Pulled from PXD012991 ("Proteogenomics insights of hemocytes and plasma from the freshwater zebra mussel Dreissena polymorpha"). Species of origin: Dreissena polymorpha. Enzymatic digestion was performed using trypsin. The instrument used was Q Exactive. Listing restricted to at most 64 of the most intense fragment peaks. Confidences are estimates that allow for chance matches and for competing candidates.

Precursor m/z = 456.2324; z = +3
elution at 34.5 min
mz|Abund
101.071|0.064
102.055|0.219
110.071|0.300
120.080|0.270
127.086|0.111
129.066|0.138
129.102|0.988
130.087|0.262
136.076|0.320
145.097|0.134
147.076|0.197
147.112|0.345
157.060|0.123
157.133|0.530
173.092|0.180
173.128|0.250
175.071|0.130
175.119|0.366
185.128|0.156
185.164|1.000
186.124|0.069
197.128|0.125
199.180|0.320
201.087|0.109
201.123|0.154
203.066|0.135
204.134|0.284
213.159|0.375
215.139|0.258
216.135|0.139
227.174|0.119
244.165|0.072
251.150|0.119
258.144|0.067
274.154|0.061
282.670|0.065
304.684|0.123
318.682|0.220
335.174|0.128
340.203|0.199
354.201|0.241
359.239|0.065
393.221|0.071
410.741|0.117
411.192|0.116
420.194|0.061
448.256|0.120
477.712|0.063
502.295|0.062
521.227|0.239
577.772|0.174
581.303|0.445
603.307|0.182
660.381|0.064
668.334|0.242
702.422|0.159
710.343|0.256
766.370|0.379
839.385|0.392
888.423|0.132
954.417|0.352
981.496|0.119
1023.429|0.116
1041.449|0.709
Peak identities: 147.112 = y1 +K, 581.303 = y4 +YRD, 710.343 = y5 +E, 839.385 = y6 +E, 420.194 = y6²⁺, 954.417 = y7 +D, 477.712 = y7²⁺, 1041.449 = y8 +S, 521.227 = y8²⁺, 577.772 = y9²⁺ +L, 213.159 = b2 +VL, 129.102 = y1-H2O, 130.087 = y1-NH3, 411.192 = y6-H2O²⁺, 1023.429 = y8-H2O, 185.164 = a2, 102.055 = imm. E, 136.076 = imm. Y
Proposed peptides: {"VLLSDEEYRDK": "99%"}
Chemical formula: C59H95N15O22
Bonds covered: 7 of 10
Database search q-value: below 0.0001
Source protein: Transglutaminase-like domain-containing protein (DPMN_180250, A0A9D4EDV7)